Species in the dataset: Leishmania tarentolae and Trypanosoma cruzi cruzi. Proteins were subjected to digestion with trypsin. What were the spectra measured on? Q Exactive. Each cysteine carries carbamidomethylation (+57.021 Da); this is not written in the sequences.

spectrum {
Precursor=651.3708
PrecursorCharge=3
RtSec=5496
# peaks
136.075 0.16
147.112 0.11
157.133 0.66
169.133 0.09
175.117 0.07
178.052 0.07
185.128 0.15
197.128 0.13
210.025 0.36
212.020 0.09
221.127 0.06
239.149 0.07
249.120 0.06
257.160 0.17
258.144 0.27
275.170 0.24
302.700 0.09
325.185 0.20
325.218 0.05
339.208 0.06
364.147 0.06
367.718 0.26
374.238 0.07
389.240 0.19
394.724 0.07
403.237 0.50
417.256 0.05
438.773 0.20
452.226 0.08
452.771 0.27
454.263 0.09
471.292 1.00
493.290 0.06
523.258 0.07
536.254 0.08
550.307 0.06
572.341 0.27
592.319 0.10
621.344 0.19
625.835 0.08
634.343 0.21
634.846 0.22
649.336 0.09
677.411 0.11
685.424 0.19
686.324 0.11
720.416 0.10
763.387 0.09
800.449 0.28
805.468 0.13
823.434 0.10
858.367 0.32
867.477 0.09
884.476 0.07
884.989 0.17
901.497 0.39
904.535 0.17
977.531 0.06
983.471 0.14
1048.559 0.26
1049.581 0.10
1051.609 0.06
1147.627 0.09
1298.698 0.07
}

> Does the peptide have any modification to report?
None.

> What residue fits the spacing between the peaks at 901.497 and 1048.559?
The spacing comes out at 147.062. That corresponds to phenylalanine (F), residue mass 147.068.

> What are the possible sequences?
1. ALKNLHGAVFTDLTPVQK [very high, 99%]

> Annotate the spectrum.
  147.11 y1
  157.13 a2
  169.13 internal PV-CO
  185.13 b2
  197.13 internal PV
  257.16 y2-H2O
  258.14 y2-NH3
  275.17 y2
  325.19 internal PVQ
  339.21 b6 2+
  364.15 internal FTD
  367.72 b7 2+
  374.24 y3
  394.72 b8-NH3 2+
  403.24 b8 2+
  452.77 b9 2+
  454.26 y4-NH3
  471.29 y4
  493.29 internal KNLH
  572.34 y5
  625.84 b12-NH3 2+
  634.34 b12 2+
  634.85 b12 2+ isotope
  677.41 b6
  685.42 y6
  800.45 y7
  805.47 b8
  901.50 y8
  904.54 b9
  1048.56 y9
  1051.61 b10
  1147.63 y10

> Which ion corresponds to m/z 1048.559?
At m/z 1048.559: y9, corresponding to the last 9 residues (FTDLTPVQK), charge 1+.

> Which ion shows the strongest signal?
It is y4 at m/z 471.292: the last 4 residues (PVQK), charge 1+.

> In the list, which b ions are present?
b2, b6, b7, b8, b9, b10 and b12.